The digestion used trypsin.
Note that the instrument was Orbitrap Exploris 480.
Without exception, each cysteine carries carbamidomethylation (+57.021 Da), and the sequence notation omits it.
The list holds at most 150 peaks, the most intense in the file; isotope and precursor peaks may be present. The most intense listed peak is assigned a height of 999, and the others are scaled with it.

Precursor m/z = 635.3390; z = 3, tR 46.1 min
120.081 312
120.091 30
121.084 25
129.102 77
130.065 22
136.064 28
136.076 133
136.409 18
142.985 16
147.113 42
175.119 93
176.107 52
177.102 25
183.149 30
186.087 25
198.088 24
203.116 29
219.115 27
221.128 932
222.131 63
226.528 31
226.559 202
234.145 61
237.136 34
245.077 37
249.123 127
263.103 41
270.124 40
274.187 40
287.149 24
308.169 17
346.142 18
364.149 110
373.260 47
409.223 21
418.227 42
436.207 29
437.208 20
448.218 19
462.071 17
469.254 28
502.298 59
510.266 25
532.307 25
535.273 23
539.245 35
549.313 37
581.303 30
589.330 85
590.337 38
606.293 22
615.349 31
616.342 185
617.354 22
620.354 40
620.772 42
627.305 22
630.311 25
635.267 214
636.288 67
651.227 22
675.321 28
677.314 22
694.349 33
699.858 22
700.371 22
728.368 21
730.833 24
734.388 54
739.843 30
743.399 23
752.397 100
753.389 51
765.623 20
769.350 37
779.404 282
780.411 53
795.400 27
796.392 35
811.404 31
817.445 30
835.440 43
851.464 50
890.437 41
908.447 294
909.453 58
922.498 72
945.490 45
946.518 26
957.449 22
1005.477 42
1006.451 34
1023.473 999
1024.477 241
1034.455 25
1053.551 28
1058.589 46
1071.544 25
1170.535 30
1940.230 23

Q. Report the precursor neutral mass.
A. Taking the proton mass 1.00728 off the m/z and then multiplying by 3 gives 1902.995 Da.

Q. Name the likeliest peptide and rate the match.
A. {"VHAAVAANTFAVYGTGQVK": "99%"}

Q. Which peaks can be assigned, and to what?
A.
imm(F)	120.081
imm(F) isotope	121.084
y1-H2O+	129.102
imm(Y)	136.076
y1+	147.113
b2+	237.136
b3+	308.169
b9-H2O++	409.223
b9++	418.227
y5+	532.307
b6+	549.313
y6+	589.330
y6+ isotope	590.337
b7+	620.354
b15-H2O++	728.368
b8+	734.388
y7+	752.397
b9-H2O+	817.445
b9+	835.440
y8+	851.464
y9+	922.498
b11+	1053.551
Probable second peptide in the scan: TFDEYNEVVR, charge 2, m/z 636.30; its peaks: y1+ 175.119, b2+ 249.123, y2+ 274.187, b3+ 364.149, y4+ 502.298, y5+ 616.342, y6+ 779.404, y7+ 908.447, y8+ 1023.473